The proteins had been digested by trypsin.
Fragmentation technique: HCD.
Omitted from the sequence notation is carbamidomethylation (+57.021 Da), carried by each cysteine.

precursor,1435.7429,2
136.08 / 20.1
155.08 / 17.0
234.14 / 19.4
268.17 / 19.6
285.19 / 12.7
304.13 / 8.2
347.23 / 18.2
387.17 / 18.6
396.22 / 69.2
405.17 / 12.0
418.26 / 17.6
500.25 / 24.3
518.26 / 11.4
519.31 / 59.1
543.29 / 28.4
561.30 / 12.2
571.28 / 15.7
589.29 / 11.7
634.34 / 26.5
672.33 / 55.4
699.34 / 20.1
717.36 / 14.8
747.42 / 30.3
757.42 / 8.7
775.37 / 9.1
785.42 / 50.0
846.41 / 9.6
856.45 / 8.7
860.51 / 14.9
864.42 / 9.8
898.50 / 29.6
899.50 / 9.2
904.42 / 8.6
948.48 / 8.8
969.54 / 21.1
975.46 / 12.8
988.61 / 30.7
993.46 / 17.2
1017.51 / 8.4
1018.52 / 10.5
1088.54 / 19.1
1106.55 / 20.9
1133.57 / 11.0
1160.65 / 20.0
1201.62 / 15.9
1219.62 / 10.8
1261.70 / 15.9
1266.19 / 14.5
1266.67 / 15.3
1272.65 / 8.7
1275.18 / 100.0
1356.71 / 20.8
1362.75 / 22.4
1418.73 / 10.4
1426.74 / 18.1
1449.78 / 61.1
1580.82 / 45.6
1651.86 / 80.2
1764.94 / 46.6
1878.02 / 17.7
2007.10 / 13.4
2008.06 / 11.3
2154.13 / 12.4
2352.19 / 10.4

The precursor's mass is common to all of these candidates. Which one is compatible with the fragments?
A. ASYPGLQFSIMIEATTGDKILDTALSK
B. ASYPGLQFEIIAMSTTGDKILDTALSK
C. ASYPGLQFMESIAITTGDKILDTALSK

Final answer: B, ASYPGLQFEIIAMSTTGDKILDTALSK.

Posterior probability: 99%
Interpreted peaks: 136.08 -> immonium Y; 155.08 -> internal-PG; 234.14 -> y2; 268.17 -> internal-PGL; 304.13 -> b3-H2O; 347.23 -> y3; 387.17 -> internal-QFE-H2O; 396.22 -> internal-PGLQ; 405.17 -> internal-QFE; 418.26 -> y4; 518.26 -> internal-LQFE; 519.31 -> y5; 543.29 -> internal-PGLQF; 561.30 -> a6; 571.28 -> b6-H2O; 589.29 -> b6; 634.34 -> y6; 672.33 -> internal-PGLQFE; 699.34 -> b7-H2O; 717.36 -> b7; 747.42 -> y7; 846.41 -> b8-H2O; 860.51 -> y8; 864.42 -> b8; 975.46 -> b9-H2O; 988.61 -> y9; 993.46 -> b9; 1088.54 -> b10-H2O; 1106.55 -> b10; 1160.65 -> y11; 1201.62 -> b11-H2O; 1219.62 -> b11; 1261.70 -> y12; 1266.67 -> y24-NH3²⁺; 1272.65 -> b12-H2O; 1275.18 -> y24²⁺; 1356.71 -> y25²⁺; 1362.75 -> y13; 1426.74 -> precursor-H2O²⁺; 1449.78 -> y14; 1580.82 -> y15; 1651.86 -> y16; 1764.94 -> y17; 1878.02 -> y18; 2154.13 -> y20; 2352.19 -> b22